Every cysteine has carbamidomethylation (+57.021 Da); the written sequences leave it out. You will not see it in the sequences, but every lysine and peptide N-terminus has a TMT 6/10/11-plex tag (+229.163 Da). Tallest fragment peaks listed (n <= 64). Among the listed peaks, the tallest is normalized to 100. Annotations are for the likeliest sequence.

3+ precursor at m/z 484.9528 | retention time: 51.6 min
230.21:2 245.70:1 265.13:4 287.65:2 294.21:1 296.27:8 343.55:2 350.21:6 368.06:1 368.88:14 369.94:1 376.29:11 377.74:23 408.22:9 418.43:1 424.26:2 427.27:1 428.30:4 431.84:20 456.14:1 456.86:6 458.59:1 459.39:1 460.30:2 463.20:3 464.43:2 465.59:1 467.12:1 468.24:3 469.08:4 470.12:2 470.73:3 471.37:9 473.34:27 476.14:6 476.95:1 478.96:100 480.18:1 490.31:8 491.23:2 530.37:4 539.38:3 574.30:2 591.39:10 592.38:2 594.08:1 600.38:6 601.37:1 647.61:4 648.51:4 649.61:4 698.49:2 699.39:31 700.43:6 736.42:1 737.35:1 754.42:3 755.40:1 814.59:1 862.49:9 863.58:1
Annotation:
  478.96 parent-18^3
  699.39 b4
  473.34 y2-17 or b6-18^2
  377.74 y4^2
  431.84 b5^2
  368.88 y4-18^2
  376.29 y1
  591.39 y3
  862.49 b5
  296.27 y3^2
  490.31 y2
  350.21 b4^2
  600.38 b3
  700.43 b4+i
  530.37 b7-18^2
  754.42 y4
  574.30 y3-17
  592.38 y3+i
  491.23 y2+i
  755.40 y4+i
  863.58 b5+i
  601.37 b3+i
Best match: QELVYTNK
Assignment confidence: very strong
Formula: C60[13C]8H111N13[15N]2O19 | Calculated mass: 1451.8390 Da | Error: -1.7 ppm | Bond coverage: 5 of 7 | Species: Homo sapiens | Measured neutral mass: 1451.837 Da | Stretches of unproven order: Q1-L3

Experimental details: The origin of the sample is Homo sapiens. Sample details: fraction: 5. The protease used was trypsin. Note that the data were acquired on Orbitrap Fusion Lumos with CID fragmentation. Low-resolution MS/MS; allow 0.5 m/z on fragment masses.